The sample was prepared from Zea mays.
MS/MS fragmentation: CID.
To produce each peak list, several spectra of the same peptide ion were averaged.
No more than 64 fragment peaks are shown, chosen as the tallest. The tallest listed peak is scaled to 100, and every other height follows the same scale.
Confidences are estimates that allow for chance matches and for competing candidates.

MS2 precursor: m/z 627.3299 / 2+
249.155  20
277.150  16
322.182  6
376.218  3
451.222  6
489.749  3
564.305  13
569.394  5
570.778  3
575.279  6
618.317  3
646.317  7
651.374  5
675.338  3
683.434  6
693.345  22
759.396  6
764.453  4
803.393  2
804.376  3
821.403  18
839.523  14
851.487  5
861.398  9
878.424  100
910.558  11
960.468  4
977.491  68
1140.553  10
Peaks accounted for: 878.424: y7+, 977.491: y8+, 693.345: y5+, 249.155: a2+, 821.403: y6+, 277.150: b2+, 564.305: y4+, 1140.553: y9+, 861.398: y7-NH3+, 322.182: y2+, 451.222: y3+, 960.468: y8-NH3+, 570.778: y9++, 376.218: b3+, 618.317: precursor-H2O++, 804.376: y6-NH3+, 675.338: y5-H2O+, 803.393: y6-H2O+
Top candidate: LYVGQELEFR (prob. 99%)
Modifications: none
Formula: C58H88N14O17
Order not shown by the fragments: F9-R10